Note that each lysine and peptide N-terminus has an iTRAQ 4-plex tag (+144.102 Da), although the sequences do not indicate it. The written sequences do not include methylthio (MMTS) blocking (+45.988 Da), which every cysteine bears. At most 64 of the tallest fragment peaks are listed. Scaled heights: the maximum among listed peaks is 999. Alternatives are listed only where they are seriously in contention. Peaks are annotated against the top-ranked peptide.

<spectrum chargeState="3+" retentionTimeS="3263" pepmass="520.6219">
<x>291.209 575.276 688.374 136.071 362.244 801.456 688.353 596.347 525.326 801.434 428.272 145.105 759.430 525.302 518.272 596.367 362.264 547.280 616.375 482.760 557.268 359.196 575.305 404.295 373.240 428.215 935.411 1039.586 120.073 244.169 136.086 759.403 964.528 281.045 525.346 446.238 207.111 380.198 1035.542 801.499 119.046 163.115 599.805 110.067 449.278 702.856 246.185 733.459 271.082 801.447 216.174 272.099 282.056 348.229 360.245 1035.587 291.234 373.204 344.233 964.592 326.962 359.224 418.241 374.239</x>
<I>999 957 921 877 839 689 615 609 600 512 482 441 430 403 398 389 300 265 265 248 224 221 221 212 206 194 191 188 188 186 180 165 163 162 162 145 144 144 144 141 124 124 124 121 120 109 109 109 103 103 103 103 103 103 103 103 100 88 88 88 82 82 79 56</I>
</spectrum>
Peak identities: 291.21 = y1 | 362.24 = y2 | 525.33 = y3 | 596.35 = y4 | 759.40 = y5 | 359.20 = b2 | 446.24 = b3 | 575.28 = b4 | 688.35 = b5 | 801.45 = b6 | 964.53 = b7 | 1035.54 = b8 | 557.27 = b4-18 | 418.24 = a3 | 547.28 = a4
Suggested sequence: VDSELIYAYAK, 0.99
Elemental formula: C67[13C]6H114N14[15N]2O21
Monoisotopic mass: 1558.8486 Da
Mass error: -3.1 ppm
Matched intensity: 36%
Bond coverage: 9 of 10
Precursor neutral mass: 1558.844 Da
Order not fixed by the main ion series: V1-D2

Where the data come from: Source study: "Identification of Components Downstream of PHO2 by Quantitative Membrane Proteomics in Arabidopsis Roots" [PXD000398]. The sample comes from Arabidopsis thaliana. Experimental condition: material: root; fraction: SCX fraction 48. Enzyme used for proteolysis: trypsin. Instrument for these spectra: TripleTOF 5600.